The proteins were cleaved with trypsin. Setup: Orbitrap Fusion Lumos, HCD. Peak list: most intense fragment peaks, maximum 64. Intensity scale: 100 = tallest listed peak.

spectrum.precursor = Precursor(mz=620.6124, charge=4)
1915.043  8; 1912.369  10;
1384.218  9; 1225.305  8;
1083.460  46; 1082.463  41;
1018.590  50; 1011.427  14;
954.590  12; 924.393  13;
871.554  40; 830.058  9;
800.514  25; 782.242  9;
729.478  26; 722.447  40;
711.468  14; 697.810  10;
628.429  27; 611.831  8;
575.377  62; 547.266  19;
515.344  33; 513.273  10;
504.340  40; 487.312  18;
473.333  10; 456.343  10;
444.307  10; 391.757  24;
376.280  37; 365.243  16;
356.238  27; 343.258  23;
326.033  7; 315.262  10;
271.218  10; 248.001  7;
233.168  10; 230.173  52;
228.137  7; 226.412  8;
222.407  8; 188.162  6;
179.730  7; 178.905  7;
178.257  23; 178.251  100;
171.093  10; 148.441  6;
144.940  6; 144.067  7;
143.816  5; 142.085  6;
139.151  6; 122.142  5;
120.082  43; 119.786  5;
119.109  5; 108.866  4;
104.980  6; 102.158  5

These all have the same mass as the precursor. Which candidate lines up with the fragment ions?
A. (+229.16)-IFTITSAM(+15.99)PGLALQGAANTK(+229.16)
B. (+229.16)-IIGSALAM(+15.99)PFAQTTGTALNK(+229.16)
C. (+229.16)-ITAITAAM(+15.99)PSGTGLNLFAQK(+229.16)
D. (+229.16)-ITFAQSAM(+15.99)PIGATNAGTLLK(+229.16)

Answer: C, (+229.16)-ITAITAAM(+15.99)PSGTGLNLFAQK(+229.16). The matched b and y ions number 2 for A, 3 for B, 12 for C and 3 for D.

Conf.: 0.99
Peak annotations: 575.377: y3, 230.173: tag ion, 1018.590: b8, 120.082: imm(F), 871.554: b7, 504.340: y2, 722.447: y4, 376.280: y1, 515.344: b3, 628.429: b4, 729.478: b5, 800.514: b6, 343.258: b1, 487.312: y2-NH3, 711.468: b5-H2O, 954.590: b8-CH4SO, 444.307: b2, 315.262: a1, 513.273: internal-PSGTGL, 228.137: internal-LN